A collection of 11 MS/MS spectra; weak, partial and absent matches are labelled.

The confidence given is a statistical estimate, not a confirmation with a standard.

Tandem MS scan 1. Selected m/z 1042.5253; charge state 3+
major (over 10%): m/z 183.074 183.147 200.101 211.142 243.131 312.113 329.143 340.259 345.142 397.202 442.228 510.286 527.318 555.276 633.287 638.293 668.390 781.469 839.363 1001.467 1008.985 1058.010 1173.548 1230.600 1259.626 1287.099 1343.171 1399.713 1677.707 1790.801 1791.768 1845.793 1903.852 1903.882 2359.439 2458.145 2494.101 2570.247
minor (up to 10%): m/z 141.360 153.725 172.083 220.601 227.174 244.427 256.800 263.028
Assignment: AQELLLILDEYWQNHPELHDIPIYY (confidence 90%)
Elemental formula: C148H213N33O42 | Monoisotopic mass: 3124.5546 Da | Mass error: -0.2 ppm | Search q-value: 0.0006 | Taxon: Homo sapiens | Measured neutral mass: 3124.554 Da
Fragment matches: 183.074 -> b2-17 | 183.147 -> int(IP-28) | 200.101 -> b2 | 211.142 -> int(IP) | 227.174 -> int(LL) | 243.131 -> int(EL) | 312.113 -> b3-17 | 329.143 -> b3 | 340.259 -> int(LLL) | 345.142 -> y2 | 442.228 -> b4 | 555.276 -> y4 | 668.390 -> b6 | 781.469 -> b7 | 1259.626 -> y10 | 2458.145 -> y19

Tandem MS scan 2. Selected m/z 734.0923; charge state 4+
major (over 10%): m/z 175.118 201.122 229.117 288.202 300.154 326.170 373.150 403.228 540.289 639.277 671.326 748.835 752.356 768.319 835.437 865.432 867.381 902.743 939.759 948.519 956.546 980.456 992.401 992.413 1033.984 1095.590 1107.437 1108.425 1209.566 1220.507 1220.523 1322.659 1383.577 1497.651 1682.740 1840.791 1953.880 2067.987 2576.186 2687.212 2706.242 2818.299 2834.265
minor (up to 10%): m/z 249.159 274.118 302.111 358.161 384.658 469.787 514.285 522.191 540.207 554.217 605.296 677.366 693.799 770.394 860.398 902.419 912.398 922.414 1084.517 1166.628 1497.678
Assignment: VEESGEHVILGTGELYLDC(+119.00)VMHDLR (confidence 90%)
Elemental formula: C124H197N33O43S3 | Monoisotopic mass: 2932.3405 Da | Mass error: -0.1 ppm | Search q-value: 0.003 | Taxon: Homo sapiens | Measured neutral mass: 2932.340 Da
Fragment matches: 175.118 -> y1 | 201.122 -> a2 | 229.117 -> b2 | 288.202 -> y2 | 300.154 -> int(GEL) | 358.161 -> b3 | 384.658 -> b7^2+ | 403.228 -> y3 | 540.289 -> y4 | 554.217 -> y8^2+ | 671.326 -> y5 | 748.835 -> y11^2+ | 768.319 -> b7 | 770.394 -> y6 | 867.381 -> b8 | 902.419 -> y23^3+ | 912.398 -> y15-17^2+ | 980.456 -> b9 | 992.413 -> y7 | 1033.984 -> y17^2+ | 1107.437 -> y8 | 1220.523 -> y9 | 1383.577 -> y10 | 1682.740 -> y13 | 1840.791 -> y15 | 1953.880 -> y16 | 2576.186 -> y22 | 2687.212 -> y23-18 | 2834.265 -> y24

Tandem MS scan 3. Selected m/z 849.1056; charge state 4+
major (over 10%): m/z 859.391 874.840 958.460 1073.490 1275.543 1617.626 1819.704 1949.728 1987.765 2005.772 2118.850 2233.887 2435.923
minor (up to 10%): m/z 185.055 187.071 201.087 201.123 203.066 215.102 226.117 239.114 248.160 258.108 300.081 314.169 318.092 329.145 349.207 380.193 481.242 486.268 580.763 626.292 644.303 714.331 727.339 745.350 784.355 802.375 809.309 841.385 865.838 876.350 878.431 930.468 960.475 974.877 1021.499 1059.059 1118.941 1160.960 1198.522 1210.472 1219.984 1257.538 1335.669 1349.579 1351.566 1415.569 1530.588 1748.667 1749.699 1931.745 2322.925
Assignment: IEHTYTGGVDSDLGEAMSDCD(-18.01)PDGPLM(+15.99)CHTTK (confidence 60%); IEHTYTGGVDSDLGEAMSDCDPD(-18.01)GPLM(+15.99)CHTTK (confidence 20%); IEHTYTGGVDSDLGEAMSD(-18.01)CDPDGPLM(+15.99)CHTTK (confidence 5%)
Too few site-determining ions to place the modification firmly.
Taxon: Homo sapiens | Measured neutral mass: 3392.393 Da
Fragment matches (top candidate): 185.055 -> int(DS-18) | 187.071 -> int(GE) | 201.087 -> int(EA) | 203.066 -> int(DS) | 215.102 -> int(VD) | 239.114 -> int(HT) | 248.160 -> y2 | 258.108 -> int(GEA) | 300.081 -> int(DSD-18) | 318.092 -> int(DSD) | 329.145 -> int(GGVD) | 349.207 -> y3 | 380.193 -> b3 | 481.242 -> b4 | 486.268 -> y4 | 580.763 -> b11^2+ | 626.292 -> b5-18 | 644.303 -> b5 | 714.331 -> b14-18^2+ | 727.339 -> b6-18 | 745.350 -> b6 | 784.355 -> b7-18 | 802.375 -> b7 | 809.309 -> y15^2+ | 841.385 -> b8-18 | 859.391 -> b8 | 865.838 -> y16-18^2+ | 874.840 -> y16^2+ | 930.468 -> a9 | 958.460 -> b9 | 974.877 -> y18^2+ | 1073.490 -> b10 | 1160.960 -> y22^2+ | 1198.522 -> y11-17 | 1257.538 -> b12-18 | 1275.543 -> b12 | 1351.566 -> y13-64 | 1415.569 -> y13 | 1530.588 -> y14 | 1617.626 -> y15 | 1748.667 -> y16 | 1819.704 -> y17 | 1987.765 -> y19-18 | 2005.772 -> y19 | 2118.850 -> y20 | 2233.887 -> y21 | 2435.923 -> y23

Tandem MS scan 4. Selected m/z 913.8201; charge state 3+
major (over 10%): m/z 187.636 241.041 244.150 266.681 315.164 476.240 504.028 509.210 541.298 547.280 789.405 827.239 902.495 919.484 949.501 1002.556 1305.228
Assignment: ATAAVYSAAILEYLTAEVLELAGNASK (confidence 60%)
Measured neutral mass: 2738.438 Da
Fragment matches: 315.164 -> b4 | 476.240 -> y5 | 547.280 -> y6 | 789.405 -> y8 | 902.495 -> y9 | 919.484 -> b10

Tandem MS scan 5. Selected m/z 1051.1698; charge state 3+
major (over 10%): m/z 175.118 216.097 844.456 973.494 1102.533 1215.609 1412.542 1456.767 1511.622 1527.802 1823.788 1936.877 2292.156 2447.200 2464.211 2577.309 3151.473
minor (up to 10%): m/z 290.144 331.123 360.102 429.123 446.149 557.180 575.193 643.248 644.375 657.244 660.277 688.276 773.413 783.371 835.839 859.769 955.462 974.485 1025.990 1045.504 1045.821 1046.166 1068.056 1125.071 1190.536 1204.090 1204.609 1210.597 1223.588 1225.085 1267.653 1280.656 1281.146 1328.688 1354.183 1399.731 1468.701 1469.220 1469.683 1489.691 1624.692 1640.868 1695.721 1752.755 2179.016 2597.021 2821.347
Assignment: SQDDEIGDGTTGVVVLAGALLEEAEQLLDR with a calcium ion in place of two protons (+37.947 Da); the site is not settled (confidence 90%)
Taxon: Homo sapiens | Measured neutral mass: 3150.488 Da
Fragment matches: 175.118 -> y1 | 216.097 -> b2 | 290.144 -> y2 | 331.123 -> b3 | 360.102 -> int(DDE) | 429.123 -> b4-17 | 446.149 -> b4 | 557.180 -> b5-18 | 575.193 -> b5 | 644.375 -> y5 | 660.277 -> a6 | 688.276 -> b6 | 773.413 -> y6 | 844.456 -> y7 | 973.494 -> y8 | 1045.504 -> precursor-17^3+ | 1102.533 -> y9 | 1204.090 -> y23^2+ | 1215.609 -> y10 | 1223.588 -> y24-18^2+ | 1280.656 -> y25-17^2+ | 1328.688 -> y11 | 1399.731 -> y12 | 1412.542 -> b14 | 1456.767 -> y13 | 1468.701 -> y28^2+ | 1511.622 -> b15 | 1527.802 -> y14 | 1624.692 -> b16 | 1640.868 -> y15 | 1695.721 -> b17 | 1752.755 -> b18 | 1823.788 -> b19 | 1936.877 -> b20 | 2179.016 -> b22 | 2447.200 -> y24-17 | 2464.211 -> y24 | 2577.309 -> y25 | 2821.347 -> y27 | 3151.473 -> precursor

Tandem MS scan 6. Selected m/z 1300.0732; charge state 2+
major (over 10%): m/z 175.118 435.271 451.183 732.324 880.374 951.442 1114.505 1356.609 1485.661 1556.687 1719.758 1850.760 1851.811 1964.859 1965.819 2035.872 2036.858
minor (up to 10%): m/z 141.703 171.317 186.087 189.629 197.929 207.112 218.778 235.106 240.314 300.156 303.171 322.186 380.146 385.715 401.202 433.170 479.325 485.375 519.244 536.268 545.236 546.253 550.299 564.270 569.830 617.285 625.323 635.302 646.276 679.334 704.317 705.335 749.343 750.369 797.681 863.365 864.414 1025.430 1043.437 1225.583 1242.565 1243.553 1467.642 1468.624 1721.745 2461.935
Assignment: AYTDLANMYAEGGQYSNAEDIFR (confidence 99%)
Elemental formula: C113H163N29O40S | Monoisotopic mass: 2598.1333 Da | Mass error: -0.6 ppm | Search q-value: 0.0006 | Taxon: Homo sapiens | Measured neutral mass: 2598.132 Da
Fragment matches: 175.118 -> y1 | 186.087 -> int(AN) | 207.112 -> a2 | 235.106 -> b2 | 300.156 -> int(DLA) | 322.186 -> y2 | 380.146 -> int(YTD) | 401.202 -> int(TDLA) | 433.170 -> b4-18 | 435.271 -> y3 | 451.183 -> b4 | 536.268 -> a5 | 546.253 -> b5-18 | 550.299 -> y4 | 564.270 -> b5 | 617.285 -> b6-18 | 635.302 -> b6 | 679.334 -> y5 | 732.324 -> b7-17 | 749.343 -> b7 | 750.369 -> y6 | 863.365 -> b8-17 | 864.414 -> y7 | 880.374 -> b8 | 951.442 -> y8 | 1025.430 -> b9-18 | 1043.437 -> b9 | 1114.505 -> b10 | 1242.565 -> y10 | 1243.553 -> b11 | 1356.609 -> y12 | 1467.642 -> b14-18 | 1468.624 -> b14-17 | 1485.661 -> y13 | 1556.687 -> y14 | 1719.758 -> y15 | 1964.859 -> y17 | 2035.872 -> y18

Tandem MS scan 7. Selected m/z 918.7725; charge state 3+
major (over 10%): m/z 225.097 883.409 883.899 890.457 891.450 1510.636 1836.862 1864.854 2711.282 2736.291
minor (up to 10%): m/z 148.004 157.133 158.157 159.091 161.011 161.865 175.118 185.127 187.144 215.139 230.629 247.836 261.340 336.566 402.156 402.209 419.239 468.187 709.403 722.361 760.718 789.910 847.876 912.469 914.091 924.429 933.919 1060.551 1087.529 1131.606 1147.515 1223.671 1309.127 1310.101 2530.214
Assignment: HSQDLAFLSMLNDIAAVPATAMPFR, carrying a calcium ion in place of two protons (+37.947 Da) at an undetermined site (confidence 90%)
Taxon: Homo sapiens | Measured neutral mass: 2753.296 Da
Fragment matches: 175.118 -> y1 | 225.097 -> b2 | 402.209 -> y3-17 | 419.239 -> y3 | 468.187 -> b4 | 722.361 -> y6 | 847.876 -> b15^2+ | 883.409 -> b16^2+ | 890.457 -> y8 | 912.469 -> b8 | 924.429 -> b17-17^2+ | 1060.551 -> y10 | 1087.529 -> y20^2+ | 1131.606 -> y11 | 1309.127 -> y24^2+ | 1510.636 -> b13 | 1836.862 -> a17 | 1864.854 -> b17 | 2530.214 -> y23

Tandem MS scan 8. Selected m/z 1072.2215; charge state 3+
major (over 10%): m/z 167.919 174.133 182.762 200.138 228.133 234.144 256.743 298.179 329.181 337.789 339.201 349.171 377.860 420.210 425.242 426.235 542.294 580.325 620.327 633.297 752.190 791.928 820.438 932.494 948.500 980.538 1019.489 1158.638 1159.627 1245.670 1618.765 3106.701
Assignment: NLTPVLDNLVQM(+15.99)IQDEESPLQSLSLADSK as its M+1 isotope (confidence 85%)
Elemental formula: C137H229N35O51S | Monoisotopic mass: 3212.6122 Da | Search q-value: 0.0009 | Taxon: Homo sapiens | Measured neutral mass: 3213.643 Da (M+1 peak)
Fragment matches: 200.138 -> a2 | 228.133 -> b2 | 234.144 -> y2 | 329.181 -> b3 | 339.201 -> int(PLQ) | 349.171 -> y3 | 420.210 -> y4 | 425.242 -> int(PVLD) | 426.235 -> b4 | 620.327 -> y6 | 820.438 -> y8 | 948.500 -> y9 | 980.538 -> b9 | 1158.638 -> y11 | 1245.670 -> y12 | 1618.765 -> y15

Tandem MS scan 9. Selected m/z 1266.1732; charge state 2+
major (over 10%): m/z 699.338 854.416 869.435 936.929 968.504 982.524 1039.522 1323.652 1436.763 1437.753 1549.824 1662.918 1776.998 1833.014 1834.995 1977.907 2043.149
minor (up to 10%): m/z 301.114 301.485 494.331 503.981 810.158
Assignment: TSQGDPIGLILLGEVALGNMYELK (confidence 90%)
Elemental formula: C113H187N27O36S | Monoisotopic mass: 2530.3353 Da | Mass error: -1.4 ppm | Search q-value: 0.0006 | Taxon: Homo sapiens | Measured neutral mass: 2530.332 Da
Fragment matches: 301.114 -> int(QGD) | 494.331 -> int(PIGLI) | 699.338 -> b7 | 854.416 -> y7 | 869.435 -> b9 | 982.524 -> b10 | 1323.652 -> y12 | 1436.763 -> y13 | 1549.824 -> y14 | 1662.918 -> y15 | 1833.014 -> y17 | 2043.149 -> y19

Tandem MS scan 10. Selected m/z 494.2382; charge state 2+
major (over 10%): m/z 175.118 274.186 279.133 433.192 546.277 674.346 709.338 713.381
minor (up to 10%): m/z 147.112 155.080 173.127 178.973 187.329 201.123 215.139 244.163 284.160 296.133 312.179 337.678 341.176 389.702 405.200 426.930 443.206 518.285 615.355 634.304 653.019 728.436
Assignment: ASHHIYPY (confidence 95%)
Elemental formula: C47H62N12O12 | Monoisotopic mass: 986.4610 Da | Mass error: +0.8 ppm | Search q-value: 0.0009 | Taxon: Homo sapiens | Measured neutral mass: 986.462 Da
Fragment matches: 279.133 -> y2 | 296.133 -> b3 | 405.200 -> a4 | 433.192 -> b4 | 546.277 -> b5 | 709.338 -> b6

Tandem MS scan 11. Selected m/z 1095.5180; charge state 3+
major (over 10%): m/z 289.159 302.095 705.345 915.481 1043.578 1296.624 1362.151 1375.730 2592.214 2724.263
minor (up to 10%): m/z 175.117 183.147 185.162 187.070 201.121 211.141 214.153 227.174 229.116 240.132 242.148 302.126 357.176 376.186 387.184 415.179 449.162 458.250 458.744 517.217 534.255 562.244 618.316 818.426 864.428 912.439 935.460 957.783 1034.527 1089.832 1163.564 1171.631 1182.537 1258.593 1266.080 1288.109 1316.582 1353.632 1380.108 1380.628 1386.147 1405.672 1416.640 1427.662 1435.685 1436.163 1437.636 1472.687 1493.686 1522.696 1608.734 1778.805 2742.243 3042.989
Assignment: GEDLFMCM(+15.99)D(-18.01)IQLVEALCGFQKPISTLDNR (confidence 45%); GEDLFMCM(+15.99)DIQLVE(-18.01)ALCGFQKPISTLDNR (confidence 35%)
Too few site-determining ions to place the modification firmly.
Measured neutral mass: 3283.532 Da
Fragment matches (top candidate): 175.117 -> y1 | 183.147 -> int(PI-28) | 187.070 -> b2 | 201.121 -> int(IS) | 211.141 -> int(PI) | 214.153 -> int(IQ-28) | 229.116 -> int(DL) | 242.148 -> int(IQ) | 289.159 -> y2 | 302.095 -> b3 | 376.186 -> int(DLF) | 387.184 -> a4 | 415.179 -> b4 | 458.250 -> y8^2+ | 562.244 -> b5 | 618.316 -> y5 | 705.345 -> y6 | 818.426 -> y7 | 915.481 -> y8 | 1043.578 -> y9 | 1089.832 -> precursor-17^3+ | 1171.631 -> y10 | 1288.109 -> y23-17^2+ | 1296.624 -> y23^2+ | 1353.632 -> y24-17^2+ | 1362.151 -> y24^2+ | 1375.730 -> y12 | 1435.685 -> y25^2+ | 2592.214 -> y23

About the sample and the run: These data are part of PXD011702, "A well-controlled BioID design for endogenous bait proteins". Species sampled: Homo sapiens. The study develops a BioID proximity-labelling design for endogenous p53 in which a T2A-BirA* module is knocked into the TP53 locus and a base editor converts T2A cleavage into a p53-BirA* fusion, giving isogenic control and bait populations. Endogenous-design samples are compared with forced overexpression of p53-BirA* and parental controls by label-free quantification after doxorubicin treatment, in biological triplicate. HCT116 cells, doxorubicin 1 µM and biotin 50 µM for 24 h, RIPA lysis, streptavidin bead enrichment of biotinylated proteins, on-bead trypsin digestion, label-free LC-MS/MS on Q Exactive (HCD). Proteolytic enzyme: trypsin. The instrument in this experiment was Q Exactive. Charge deconvolution was applied to those fragments whose charge was readable.